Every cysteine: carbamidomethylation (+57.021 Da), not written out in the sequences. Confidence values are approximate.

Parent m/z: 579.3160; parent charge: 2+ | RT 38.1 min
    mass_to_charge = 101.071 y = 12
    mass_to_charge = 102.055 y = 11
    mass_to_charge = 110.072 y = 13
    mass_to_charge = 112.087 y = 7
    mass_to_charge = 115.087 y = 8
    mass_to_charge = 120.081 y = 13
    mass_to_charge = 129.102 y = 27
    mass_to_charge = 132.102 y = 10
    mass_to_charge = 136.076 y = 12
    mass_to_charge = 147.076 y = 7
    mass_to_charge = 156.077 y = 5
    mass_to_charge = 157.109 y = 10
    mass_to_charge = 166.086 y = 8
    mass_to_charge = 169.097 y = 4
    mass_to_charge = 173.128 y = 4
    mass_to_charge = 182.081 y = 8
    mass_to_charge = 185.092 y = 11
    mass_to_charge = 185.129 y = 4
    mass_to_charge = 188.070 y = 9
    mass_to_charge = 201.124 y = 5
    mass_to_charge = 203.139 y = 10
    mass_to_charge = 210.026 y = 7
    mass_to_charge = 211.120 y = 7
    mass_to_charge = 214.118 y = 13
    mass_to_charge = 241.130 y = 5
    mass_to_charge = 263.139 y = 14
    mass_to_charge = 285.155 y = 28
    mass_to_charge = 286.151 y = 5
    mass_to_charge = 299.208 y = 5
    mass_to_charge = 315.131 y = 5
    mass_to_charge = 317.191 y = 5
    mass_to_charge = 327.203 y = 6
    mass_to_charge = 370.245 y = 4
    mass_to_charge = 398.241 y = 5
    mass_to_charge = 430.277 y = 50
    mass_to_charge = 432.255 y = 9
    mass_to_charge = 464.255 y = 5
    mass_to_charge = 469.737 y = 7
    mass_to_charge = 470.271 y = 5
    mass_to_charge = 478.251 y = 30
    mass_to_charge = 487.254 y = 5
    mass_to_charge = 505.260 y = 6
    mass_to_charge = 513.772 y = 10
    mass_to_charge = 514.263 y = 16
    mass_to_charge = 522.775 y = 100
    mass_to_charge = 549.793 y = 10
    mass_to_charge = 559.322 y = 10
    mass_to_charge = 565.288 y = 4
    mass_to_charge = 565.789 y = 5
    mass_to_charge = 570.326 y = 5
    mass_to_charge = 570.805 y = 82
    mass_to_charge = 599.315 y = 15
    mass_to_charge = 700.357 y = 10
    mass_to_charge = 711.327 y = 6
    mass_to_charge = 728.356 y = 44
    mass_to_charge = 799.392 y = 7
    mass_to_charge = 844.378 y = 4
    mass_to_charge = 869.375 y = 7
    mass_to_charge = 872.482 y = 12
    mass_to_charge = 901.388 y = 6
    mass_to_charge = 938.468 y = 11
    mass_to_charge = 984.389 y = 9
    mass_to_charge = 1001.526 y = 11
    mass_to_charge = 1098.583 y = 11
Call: REALEEARAL
Confidence: probable
Mods: none; Error: -2.2 ppm; Matched intensity: 43%; Backbone bonds with an ion: 8 of 9; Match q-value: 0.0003; Protein match: Necdin (NDN, Q99608); Location: 295-304; Species: Homo sapiens; Neutral mass: 1156.617 Da; Stretches of unproven order: A3-L4
Annotation:
| m/z | ion |
|---|---|
| 102.06 | Imm-E |
| 112.09 | Imm-R-NH3 |
| 132.10 | y1 |
| 185.13 | y2-H2O |
| 203.14 | y2 |
| 286.15 | b2 |
| 430.28 | y4 |
| 469.74 | b8-NH3++ |
| 470.27 | b4 |
| 478.25 | b8++ |
| 505.26 | b9-NH3++ |
| 513.77 | b9++ |
| 559.32 | y5 |
| 570.81 | prec-NH3++ |
| 599.32 | b5 |
| 711.33 | b6-NH3 |
| 728.36 | b6 |
| 799.39 | b7 |
| 872.48 | y8 |
| 938.47 | b8-NH3 |
| 1001.53 | y9 |

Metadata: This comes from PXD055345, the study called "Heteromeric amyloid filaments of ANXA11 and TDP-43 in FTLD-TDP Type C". Source organism: Homo sapiens. Sample details: material: prefrontal cortex, sarkosyl-insoluble filament extract; clinical group: FTLD-TDP type C; extract: sarkosyl-insoluble, chymotrypsin digest; fraction: 1. Proteins were cut into peptides with chymotrypsin. Mass spectrometer: Q Exactive Plus. Fragmentation method: HCD.